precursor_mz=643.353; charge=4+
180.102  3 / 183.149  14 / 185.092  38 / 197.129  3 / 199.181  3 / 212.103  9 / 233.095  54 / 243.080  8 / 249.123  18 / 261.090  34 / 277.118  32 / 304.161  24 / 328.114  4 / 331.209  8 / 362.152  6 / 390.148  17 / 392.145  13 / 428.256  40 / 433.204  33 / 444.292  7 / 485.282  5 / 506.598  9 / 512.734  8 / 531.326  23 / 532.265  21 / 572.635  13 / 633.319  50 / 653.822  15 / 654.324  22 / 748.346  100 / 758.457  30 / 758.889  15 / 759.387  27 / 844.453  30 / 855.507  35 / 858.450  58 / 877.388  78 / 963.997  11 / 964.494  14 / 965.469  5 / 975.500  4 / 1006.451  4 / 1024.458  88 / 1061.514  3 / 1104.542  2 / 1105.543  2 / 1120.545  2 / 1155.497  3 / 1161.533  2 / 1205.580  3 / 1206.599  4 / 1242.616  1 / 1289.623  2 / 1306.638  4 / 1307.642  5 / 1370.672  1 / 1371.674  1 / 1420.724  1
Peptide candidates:
1. SAGHGRDSDKRPPLGLAPGGLSLVGR [60%]
Measured neutral mass: 2569.383 Da
Peak assignments: b17++ (858.450) | y9++ (428.256) | y9 (855.507) | y8 (758.457) | y5 (531.326) | b20++ iso1 (964.494) | b17+++ (572.635) | b20++ (963.997) | internal-PGG (212.103) | y3 (331.209) | y4 (444.292)
Likely interfering peptide: EMFEDTVEER, 2+, precursor 642.77. Ions: b2 (261.090) | y2 (304.161) | y3 (433.204) | y5 (633.319) | y6 (748.346) | y7 (877.388) | y8 (1024.458) | y9 (1155.497)

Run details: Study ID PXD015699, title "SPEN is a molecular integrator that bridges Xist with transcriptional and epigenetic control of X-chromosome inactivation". The sample is from Mus musculus. Sample details: material: nuclear extract; extract: GFP-trap immunoprecipitate. enzyme=trypsin. Fragment spectra were generated by HCD and measured on Q Exactive HF-X.